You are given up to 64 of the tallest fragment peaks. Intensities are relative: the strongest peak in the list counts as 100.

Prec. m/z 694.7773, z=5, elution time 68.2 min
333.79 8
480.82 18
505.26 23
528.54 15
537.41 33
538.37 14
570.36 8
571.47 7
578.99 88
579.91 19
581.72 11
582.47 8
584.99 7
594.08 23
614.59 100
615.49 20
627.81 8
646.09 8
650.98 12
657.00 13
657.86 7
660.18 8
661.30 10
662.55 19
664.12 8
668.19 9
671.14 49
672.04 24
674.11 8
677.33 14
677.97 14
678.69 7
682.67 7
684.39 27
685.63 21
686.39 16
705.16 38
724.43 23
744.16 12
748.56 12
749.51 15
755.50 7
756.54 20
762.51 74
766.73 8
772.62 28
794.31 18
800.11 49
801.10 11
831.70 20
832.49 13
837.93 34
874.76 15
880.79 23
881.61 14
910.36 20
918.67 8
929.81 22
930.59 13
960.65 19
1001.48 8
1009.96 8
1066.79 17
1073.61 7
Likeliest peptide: RAVAGTQFEILNDAFKGPTLIAFSNEHPGAAAR, 0.90
Mass error: +17.2 ppm
Explained intensity: 51%
Cleavages seen: 10 of 32
Measured neutral mass: 3468.850 Da
What each peak is:
- 578.99: y11(2+)
- 614.59: y12(2+)
- 671.14: y13(2+)
- 724.43: y21(3+)
- 762.51: y22(3+)
- 800.11: y23(3+)
- 837.93: y24(3+)
- 880.79: y25(3+)
- 929.81: y26(3+)
- 684.39: b7
- 831.70: b8
- 960.65: b9
- 1073.61: b10
- 537.41: b10(2+)
- 594.08: b11(2+)
- 650.98: b12(2+)
- 744.16: b14(2+)
- 910.36: b17(2+) or y18-H2O(2+)

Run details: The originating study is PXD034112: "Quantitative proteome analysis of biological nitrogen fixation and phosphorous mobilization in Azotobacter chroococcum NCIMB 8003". Sample details: organism: Azotobacter chroococcum; strain: NCIMB 8003; material: cells. Proteins were digested with trypsin. Acquisition details: instrument Orbitrap Fusion, fragmentation CID. Low-resolution MS/MS; allow 0.5 m/z on fragment masses.